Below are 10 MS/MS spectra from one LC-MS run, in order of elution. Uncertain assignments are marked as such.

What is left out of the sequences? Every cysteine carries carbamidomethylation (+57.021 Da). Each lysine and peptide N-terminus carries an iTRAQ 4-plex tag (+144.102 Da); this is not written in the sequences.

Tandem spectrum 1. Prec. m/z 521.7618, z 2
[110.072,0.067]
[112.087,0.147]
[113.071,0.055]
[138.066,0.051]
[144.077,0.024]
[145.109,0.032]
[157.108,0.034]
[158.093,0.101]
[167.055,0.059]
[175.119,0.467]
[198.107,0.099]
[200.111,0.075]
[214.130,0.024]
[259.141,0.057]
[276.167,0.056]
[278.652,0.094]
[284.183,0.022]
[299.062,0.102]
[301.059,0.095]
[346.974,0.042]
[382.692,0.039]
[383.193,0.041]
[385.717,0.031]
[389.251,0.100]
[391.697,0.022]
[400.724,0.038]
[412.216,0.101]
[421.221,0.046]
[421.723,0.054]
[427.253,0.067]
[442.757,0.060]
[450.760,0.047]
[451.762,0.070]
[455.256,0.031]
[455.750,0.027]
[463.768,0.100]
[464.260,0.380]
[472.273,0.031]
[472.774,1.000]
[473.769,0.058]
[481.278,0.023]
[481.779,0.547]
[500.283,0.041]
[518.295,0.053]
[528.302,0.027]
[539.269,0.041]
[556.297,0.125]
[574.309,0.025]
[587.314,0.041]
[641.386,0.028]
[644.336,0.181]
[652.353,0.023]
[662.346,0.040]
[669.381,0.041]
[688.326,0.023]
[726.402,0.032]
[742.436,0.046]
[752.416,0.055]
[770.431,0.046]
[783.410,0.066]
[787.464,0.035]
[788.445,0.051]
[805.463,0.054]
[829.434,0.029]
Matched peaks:
* 112.087 = imm. R-NH3
* 145.109 = whole tag
* 157.108 = y1-H2O
* 158.093 = y1-NH3
* 175.119 = y1
* 259.141 = y2-NH3
* 276.167 = y2
* 278.652 = b4-H3PO4(2+)
* 385.717 = b6-H3PO4(2+)
* 389.251 = y3
* 427.253 = b3-H3PO4
* 472.774 = prec-H3PO4(2+)
* 500.283 = y4-H2O
* 518.295 = y4
* 556.297 = b4-H3PO4
* 587.314 = y5-H3PO4
* 644.336 = y6-H3PO4
* 669.381 = b5-H3PO4
* 770.431 = b6-H3PO4
Likeliest peptide: RGS[+79.9663]ELTR
Conf.: firm
Could also be: n/a
Modified residues: phosphorylation on S3

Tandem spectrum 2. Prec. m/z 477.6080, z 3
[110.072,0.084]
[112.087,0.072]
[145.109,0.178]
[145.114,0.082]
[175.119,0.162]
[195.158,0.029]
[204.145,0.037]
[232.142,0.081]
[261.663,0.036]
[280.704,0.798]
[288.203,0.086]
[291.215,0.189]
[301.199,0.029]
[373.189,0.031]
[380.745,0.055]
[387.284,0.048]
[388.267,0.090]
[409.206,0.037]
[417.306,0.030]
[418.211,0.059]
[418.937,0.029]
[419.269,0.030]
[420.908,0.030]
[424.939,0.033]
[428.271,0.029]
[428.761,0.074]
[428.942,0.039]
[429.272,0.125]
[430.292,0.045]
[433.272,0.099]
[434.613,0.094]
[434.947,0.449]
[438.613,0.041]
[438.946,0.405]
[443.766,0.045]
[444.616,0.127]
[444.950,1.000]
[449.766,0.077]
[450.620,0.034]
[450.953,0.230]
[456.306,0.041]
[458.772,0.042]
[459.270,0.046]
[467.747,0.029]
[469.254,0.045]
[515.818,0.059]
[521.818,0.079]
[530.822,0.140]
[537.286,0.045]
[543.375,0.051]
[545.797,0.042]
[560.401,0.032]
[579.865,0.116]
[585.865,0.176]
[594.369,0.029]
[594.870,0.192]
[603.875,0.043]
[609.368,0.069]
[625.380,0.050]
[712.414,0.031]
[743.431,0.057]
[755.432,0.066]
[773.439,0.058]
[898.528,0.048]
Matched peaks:
* 112.087 = imm. R-NH3
* 145.109 = whole tag
* 280.704 = y3(2+)
* 291.215 = y1
* 380.745 = y5(2+)
* 417.306 = b1
* 430.292 = y2-NH3
* 443.766 = b6-H3PO4(2+)
* 444.950 = prec-H3PO4(3+)
* 458.772 = y7-H3PO4(2+)
* 459.270 = y7-H3PO4(2+) 13C
* 521.818 = b7-H3PO4(2+)
* 543.375 = y3-NH3
* 560.401 = y3
* 773.439 = b5-H3PO4
Likeliest peptide: KSS[+79.9663]AELRK
Conf.: tentative
Could also be: KS[+79.9663]SAELRK, tentative

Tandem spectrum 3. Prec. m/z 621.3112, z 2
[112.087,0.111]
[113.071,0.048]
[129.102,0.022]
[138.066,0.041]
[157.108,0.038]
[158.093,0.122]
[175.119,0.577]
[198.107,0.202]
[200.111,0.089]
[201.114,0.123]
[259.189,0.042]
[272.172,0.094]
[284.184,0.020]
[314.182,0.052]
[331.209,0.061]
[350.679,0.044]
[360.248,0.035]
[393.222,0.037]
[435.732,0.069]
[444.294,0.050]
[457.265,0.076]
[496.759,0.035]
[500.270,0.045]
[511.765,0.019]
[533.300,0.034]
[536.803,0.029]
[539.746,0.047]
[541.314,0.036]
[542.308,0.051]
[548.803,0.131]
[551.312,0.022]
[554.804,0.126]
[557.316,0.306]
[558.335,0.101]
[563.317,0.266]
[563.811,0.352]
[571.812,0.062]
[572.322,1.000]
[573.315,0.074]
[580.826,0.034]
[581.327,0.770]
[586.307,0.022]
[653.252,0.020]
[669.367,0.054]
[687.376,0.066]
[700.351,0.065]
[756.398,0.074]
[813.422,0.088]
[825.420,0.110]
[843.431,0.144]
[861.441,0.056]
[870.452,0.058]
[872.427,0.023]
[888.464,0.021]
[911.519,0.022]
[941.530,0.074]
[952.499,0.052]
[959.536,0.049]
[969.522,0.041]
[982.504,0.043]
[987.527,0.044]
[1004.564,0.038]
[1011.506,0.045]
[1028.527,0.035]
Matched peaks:
* 112.087 = imm. R-NH3
* 157.108 = y1-H2O
* 158.093 = y1-NH3
* 175.119 = y1
* 314.182 = y3-NH3
* 331.209 = y3
* 350.679 = b5-H3PO4(2+)
* 360.248 = a2
* 435.732 = b7-H3PO4(2+)
* 444.294 = y4
* 457.265 = b3-H3PO4
* 541.314 = y5-NH3
* 558.335 = y5
* 572.322 = prec-H3PO4(2+)
* 586.307 = b4-H3PO4
* 669.367 = y6-H2O
* 687.376 = y6
* 700.351 = b5-H3PO4
* 756.398 = y7-H3PO4
* 843.431 = y8-H3PO4
* 870.452 = b7-H3PO4
* 969.522 = b8-H3PO4
Likeliest peptide: RSS[+79.9663]ENLGVR
Conf.: good
Could also be: RS[+79.9663]SENLGVR, speculative
Modified residues: phosphorylation on S3

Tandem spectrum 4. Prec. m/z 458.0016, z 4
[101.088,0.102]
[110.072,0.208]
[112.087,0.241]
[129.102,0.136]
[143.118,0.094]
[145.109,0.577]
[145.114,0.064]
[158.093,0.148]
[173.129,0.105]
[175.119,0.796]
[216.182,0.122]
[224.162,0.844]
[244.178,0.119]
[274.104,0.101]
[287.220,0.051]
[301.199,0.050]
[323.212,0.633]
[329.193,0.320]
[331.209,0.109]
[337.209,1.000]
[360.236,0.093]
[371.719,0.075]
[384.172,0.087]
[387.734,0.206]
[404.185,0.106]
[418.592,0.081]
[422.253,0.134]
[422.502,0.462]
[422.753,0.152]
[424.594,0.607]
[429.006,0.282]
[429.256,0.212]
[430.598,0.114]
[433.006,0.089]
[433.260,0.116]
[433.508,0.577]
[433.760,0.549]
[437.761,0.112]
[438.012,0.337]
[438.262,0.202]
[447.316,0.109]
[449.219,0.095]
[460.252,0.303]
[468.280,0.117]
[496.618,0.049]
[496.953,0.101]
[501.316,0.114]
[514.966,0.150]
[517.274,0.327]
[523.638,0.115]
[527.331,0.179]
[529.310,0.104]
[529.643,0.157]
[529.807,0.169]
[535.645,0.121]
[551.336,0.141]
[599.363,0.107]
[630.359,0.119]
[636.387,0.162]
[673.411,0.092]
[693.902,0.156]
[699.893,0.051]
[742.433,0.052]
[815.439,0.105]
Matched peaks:
* 112.087 = imm. R-NH3
* 145.109 = whole tag
* 158.093 = y1-NH3
* 175.119 = y1
* 216.182 = a1
* 224.162 = y2(2+)
* 244.178 = b1
* 274.104 = int. TDG
* 337.209 = y4(2+)
* 371.719 = y5-H3PO4(2+)
* 433.508 = prec-H3PO4(4+)
* 433.760 = prec-H3PO4(4+) 13C
* 447.316 = y2
* 460.252 = b3
* 517.274 = b4
* 529.807 = b8-H3PO4(2+)
* 551.336 = y7-H3PO4(2+)
* 630.359 = b5
* 636.387 = y9-H3PO4(2+)
* 673.411 = y4
* 693.902 = y10-H3PO4(2+)
* 742.433 = y5-H3PO4
Likeliest peptide: VTDGISKS[+79.9663]PEKR
Conf.: firm
Could also be: n/a
Modified residues: phosphorylation on S8

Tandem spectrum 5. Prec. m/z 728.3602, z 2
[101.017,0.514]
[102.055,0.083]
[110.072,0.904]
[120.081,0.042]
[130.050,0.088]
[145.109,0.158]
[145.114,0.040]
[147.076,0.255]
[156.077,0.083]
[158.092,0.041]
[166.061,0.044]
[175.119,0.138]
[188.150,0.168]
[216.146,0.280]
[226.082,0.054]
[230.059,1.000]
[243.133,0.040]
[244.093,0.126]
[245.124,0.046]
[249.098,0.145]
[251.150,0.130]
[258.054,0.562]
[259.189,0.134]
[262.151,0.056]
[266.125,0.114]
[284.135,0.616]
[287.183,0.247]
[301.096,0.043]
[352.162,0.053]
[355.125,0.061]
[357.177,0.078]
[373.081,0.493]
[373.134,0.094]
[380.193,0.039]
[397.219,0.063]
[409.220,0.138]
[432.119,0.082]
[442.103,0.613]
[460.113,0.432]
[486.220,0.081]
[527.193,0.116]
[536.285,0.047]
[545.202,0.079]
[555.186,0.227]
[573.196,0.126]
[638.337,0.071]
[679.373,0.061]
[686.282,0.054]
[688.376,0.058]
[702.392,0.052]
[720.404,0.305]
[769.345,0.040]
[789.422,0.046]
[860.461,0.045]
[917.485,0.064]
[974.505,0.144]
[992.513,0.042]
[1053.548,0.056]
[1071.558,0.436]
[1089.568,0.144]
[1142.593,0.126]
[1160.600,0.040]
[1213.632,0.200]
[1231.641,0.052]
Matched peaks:
* 120.081 = imm. F
* 145.109 = whole tag
* 158.092 = y1-NH3
* 175.119 = y1
* 188.150 = a1
* 216.146 = b1
* 245.124 = y2-NH3
* 259.189 = a2
* 262.151 = y2
* 287.183 = b2
* 409.220 = y3
* 536.285 = y11-H3PO4(2+)
* 638.337 = b7-H3PO4
* 679.373 = prec-H3PO4(2+)
* 702.392 = y6-H2O
* 720.404 = y6
* 789.422 = y7-H3PO4
* 860.461 = y8-H3PO4
* 917.485 = y9-H3PO4
* 974.505 = y10-H3PO4
* 1071.558 = y11-H3PO4
* 1142.593 = y12-H3PO4
Likeliest peptide: AAPGGAS[+79.9663]PTIFSR
Conf.: firm
Could also be: n/a
Modified residues: phosphorylation on S7

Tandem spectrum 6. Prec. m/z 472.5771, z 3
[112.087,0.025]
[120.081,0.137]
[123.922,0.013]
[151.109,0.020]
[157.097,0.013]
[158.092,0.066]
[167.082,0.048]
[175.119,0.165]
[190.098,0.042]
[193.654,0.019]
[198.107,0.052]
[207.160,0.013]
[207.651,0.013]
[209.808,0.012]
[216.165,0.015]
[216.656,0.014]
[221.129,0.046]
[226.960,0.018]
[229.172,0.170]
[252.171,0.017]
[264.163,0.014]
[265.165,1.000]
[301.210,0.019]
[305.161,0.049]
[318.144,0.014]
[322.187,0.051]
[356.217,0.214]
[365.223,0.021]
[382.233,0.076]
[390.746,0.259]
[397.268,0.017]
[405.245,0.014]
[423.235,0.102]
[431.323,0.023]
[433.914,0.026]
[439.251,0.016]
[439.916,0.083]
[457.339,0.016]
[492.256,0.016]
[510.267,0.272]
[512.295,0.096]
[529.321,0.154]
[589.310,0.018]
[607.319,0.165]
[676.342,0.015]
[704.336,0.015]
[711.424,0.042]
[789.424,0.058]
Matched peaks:
* 112.087 = imm. R-NH3
* 120.081 = imm. F
* 151.109 = b1(2+)
* 158.092 = y1-NH3
* 175.119 = y1
* 207.651 = b2(2+)
* 265.165 = b3(2+)
* 301.210 = b1
* 305.161 = y2-NH3
* 322.187 = y2
* 356.217 = b5-H3PO4(2+)
* 397.268 = b2-NH3
* 423.235 = y3
* 439.916 = prec-H3PO4(3+)
* 492.256 = y4-H2O
* 510.267 = y4
* 512.295 = b3-NH3
* 529.321 = b3
* 589.310 = y5-H2O
* 607.319 = y5
* 676.342 = y6-H3PO4
* 711.424 = b5-H3PO4
* 789.424 = y7-H3PO4
Likeliest peptide: RIDIS[+79.9663]PSTFR
Conf.: firm
Could also be: n/a
Modified residues: phosphorylation on S5

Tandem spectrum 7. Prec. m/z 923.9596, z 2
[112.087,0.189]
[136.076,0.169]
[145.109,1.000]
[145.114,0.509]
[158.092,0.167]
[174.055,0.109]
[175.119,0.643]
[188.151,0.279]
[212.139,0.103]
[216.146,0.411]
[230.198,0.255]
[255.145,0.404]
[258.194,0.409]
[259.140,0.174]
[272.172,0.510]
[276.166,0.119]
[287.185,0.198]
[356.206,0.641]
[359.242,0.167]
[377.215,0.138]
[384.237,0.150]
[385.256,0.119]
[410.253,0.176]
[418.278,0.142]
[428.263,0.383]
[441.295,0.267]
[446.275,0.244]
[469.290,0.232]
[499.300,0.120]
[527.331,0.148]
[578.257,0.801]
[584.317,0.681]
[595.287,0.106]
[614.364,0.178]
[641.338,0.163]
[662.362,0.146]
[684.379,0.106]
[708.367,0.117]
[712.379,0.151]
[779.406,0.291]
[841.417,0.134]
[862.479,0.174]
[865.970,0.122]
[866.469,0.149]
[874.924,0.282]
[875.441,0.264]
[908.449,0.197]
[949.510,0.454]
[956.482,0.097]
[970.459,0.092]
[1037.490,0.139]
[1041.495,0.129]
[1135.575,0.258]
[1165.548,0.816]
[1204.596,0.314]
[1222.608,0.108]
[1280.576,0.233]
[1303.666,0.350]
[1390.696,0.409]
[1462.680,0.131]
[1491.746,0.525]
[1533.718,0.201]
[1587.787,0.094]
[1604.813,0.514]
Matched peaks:
* 112.087 = imm. R-NH3
* 136.076 = imm. Y
* 145.109 = whole tag
* 158.092 = y1-NH3
* 175.119 = y1
* 230.198 = a1
* 255.145 = y2-NH3
* 258.194 = b1
* 272.172 = y2
* 359.242 = b2
* 385.256 = y3
* 418.278 = a3
* 428.263 = b3-H2O
* 446.275 = b3
* 499.300 = y4
* 527.331 = b4-H2O
* 614.364 = b5-H3PO4
* 662.362 = y5
* 862.479 = y7
* 949.510 = y8
* 1135.575 = y10
* 1204.596 = y11-H3PO4
* 1303.666 = y12-H3PO4
* 1390.696 = y13-H3PO4
* 1491.746 = y14-H3PO4
Likeliest peptide: LTSVS[+79.9663]GESSLYNLPR
Conf.: good
Could also be: n/a
Modified residues: phosphorylation on S5

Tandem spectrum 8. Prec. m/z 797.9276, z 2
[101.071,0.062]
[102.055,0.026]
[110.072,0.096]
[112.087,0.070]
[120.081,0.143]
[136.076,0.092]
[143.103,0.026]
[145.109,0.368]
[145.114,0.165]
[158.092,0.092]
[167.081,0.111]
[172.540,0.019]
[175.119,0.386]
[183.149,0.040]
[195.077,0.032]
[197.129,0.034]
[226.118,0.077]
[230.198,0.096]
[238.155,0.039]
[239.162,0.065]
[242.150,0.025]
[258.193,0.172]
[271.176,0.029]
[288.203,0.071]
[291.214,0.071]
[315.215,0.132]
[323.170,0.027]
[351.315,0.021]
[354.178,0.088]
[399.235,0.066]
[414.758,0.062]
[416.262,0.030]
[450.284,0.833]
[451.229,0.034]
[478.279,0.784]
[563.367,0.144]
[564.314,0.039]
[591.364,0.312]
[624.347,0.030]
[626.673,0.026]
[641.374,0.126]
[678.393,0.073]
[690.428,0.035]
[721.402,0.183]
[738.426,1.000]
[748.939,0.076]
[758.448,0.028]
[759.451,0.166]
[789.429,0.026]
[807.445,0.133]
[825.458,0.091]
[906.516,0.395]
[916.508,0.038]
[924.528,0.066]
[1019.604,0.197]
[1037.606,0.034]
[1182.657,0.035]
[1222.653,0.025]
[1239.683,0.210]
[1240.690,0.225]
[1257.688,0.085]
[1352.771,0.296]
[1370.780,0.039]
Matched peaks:
* 101.071 = imm. Q
* 112.087 = imm. R-NH3
* 136.076 = imm. Y
* 145.109 = whole tag
* 158.092 = y1-NH3
* 175.119 = y1
* 226.118 = int. PQ
* 230.198 = a1
* 242.150 = int. QI
* 258.193 = b1
* 271.176 = y2-NH3
* 288.203 = y2
* 315.215 = b2
* 323.170 = int. PPQ
* 354.178 = int. PQQ
* 399.235 = y3-NH3
* 416.262 = y3
* 450.284 = a3
* 451.229 = int. PPQQ
* 478.279 = b3
* 563.367 = a4
* 564.314 = int. PPQQI
* 591.364 = b4
* 624.347 = y5-NH3
* 641.374 = y5
* 690.428 = b5
* 721.402 = y6-NH3
* 738.426 = y6
* 748.939 = prec-H3PO4(2+)
* 759.451 = b6-H3PO4
* 807.445 = y7-H3PO4
* 906.516 = y8-H3PO4
* 1019.604 = y9-H3PO4
* 1182.657 = y10-H3PO4
* 1239.683 = y11-H3PO4
* 1240.690 = y11-H3PO4 13C
Likeliest peptide: LGYLVS[+79.9663]PPQQIR
Conf.: firm
Could also be: n/a
Modified residues: phosphorylation on S6

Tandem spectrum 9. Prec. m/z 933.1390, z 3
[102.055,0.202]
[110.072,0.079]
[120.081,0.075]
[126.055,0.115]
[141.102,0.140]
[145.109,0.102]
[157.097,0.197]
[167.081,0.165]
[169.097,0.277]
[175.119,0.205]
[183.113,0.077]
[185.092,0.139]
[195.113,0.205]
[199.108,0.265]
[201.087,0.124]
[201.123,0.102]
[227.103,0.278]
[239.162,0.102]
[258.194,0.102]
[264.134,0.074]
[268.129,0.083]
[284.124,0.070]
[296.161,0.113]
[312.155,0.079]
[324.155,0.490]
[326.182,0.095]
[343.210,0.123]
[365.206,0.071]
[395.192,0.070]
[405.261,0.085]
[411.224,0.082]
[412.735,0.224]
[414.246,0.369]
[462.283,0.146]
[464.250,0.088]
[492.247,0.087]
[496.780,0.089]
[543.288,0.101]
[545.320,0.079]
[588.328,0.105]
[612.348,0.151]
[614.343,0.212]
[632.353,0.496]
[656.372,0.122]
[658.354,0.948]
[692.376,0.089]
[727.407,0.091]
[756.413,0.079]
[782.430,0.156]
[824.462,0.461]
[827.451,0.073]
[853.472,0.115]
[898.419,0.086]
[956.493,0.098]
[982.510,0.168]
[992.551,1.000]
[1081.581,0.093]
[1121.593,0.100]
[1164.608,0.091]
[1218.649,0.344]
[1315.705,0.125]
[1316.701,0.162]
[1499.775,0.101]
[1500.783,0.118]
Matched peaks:
* 102.055 = imm. E
* 120.081 = imm. F
* 141.102 = int. PA-CO
* 145.109 = whole tag
* 157.097 = int. PS-CO
* 167.081 = int. PS-H2O
* 169.097 = int. PA
* 175.119 = y1
* 183.113 = int. VT-H2O
* 185.092 = int. PS
* 195.113 = int. PP
* 199.108 = int. TP
* 201.087 = int. AE
* 201.123 = int. VT
* 227.103 = int. PE
* 258.194 = b1
* 324.155 = int. PPE
* 326.182 = y3-NH3
* 343.210 = y3
* 395.192 = int. PEPA
* 405.261 = b2
* 411.224 = int. PALE
* 412.735 = y8(2+)
* 414.246 = y4
* 462.283 = b3
* 492.247 = int. PPEPA
* 496.780 = y10(2+)
* 543.288 = y5
* 545.320 = b4-H2O
* 632.353 = b5-H3PO4
* 656.372 = y6
* 658.354 = y13(2+)
* 727.407 = y7
* 824.462 = y8
* 898.419 = b7
* 992.551 = y10
* 1121.593 = y11
* 1218.649 = y12
* 1315.705 = y13
* 1316.701 = y13 13C
* 1499.775 = y15
* 1500.783 = y15 13C
Likeliest peptide: LFGTS[+79.9663]PAAEVTPSPPEPAPALEAPAR
Conf.: fair
Could also be: LFGT[+79.9663]SPAAEVTPSPPEPAPALEAPAR, speculative

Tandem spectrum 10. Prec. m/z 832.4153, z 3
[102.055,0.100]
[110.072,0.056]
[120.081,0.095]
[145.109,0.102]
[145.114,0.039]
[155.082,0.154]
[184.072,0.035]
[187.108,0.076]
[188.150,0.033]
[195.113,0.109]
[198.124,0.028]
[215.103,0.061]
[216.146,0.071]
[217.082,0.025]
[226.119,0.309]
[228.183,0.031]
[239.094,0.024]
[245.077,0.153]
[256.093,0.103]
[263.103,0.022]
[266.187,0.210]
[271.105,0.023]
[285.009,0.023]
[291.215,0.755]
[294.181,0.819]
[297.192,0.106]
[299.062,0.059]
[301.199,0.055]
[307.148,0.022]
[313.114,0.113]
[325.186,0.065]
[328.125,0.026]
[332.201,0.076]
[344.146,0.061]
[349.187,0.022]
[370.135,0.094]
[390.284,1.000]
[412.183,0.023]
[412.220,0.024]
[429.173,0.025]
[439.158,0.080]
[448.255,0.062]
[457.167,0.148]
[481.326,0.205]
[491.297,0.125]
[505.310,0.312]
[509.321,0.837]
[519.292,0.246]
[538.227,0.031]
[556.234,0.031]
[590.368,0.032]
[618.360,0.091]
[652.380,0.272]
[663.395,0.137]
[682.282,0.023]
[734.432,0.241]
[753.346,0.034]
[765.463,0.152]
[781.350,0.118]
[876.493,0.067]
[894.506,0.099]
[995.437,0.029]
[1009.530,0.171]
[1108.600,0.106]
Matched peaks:
* 102.055 = imm. E
* 120.081 = imm. F
* 145.109 = whole tag
* 155.082 = int. PG
* 187.108 = int. VD-CO
* 188.150 = a1
* 195.113 = int. PP
* 215.103 = int. VD
* 216.146 = b1
* 217.082 = int. DE-CO
* 226.119 = int. PGA
* 245.077 = int. DE
* 263.103 = int. FD
* 291.215 = y1
* 294.181 = int. PPV
* 325.186 = int. VPGA
* 344.146 = int. EVD
* 390.284 = y2
* 448.255 = int. PPVPG
* 481.326 = a4
* 505.310 = y3
* 509.321 = b4
* 519.292 = int. PPVPGA
* 652.380 = y4
* 663.395 = b6
* 734.432 = b7
* 765.463 = y5
* 876.493 = y6-H2O
* 894.506 = y6
* 1009.530 = y7
* 1108.600 = y8
Likeliest peptide: APPVPGAVS[+79.9663]GGSGEVDELFDVK
Conf.: fair
Could also be: APPVPGAVSGGS[+79.9663]GEVDELFDVK, speculative

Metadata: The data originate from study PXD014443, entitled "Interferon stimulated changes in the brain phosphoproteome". Sampled organism(s): Mus musculus. The sample: material: primary astrocytes; extract: singly phosphorylated peptides; fraction: 2. The sample was digested using trypsin. These spectra were measured on Q Exactive.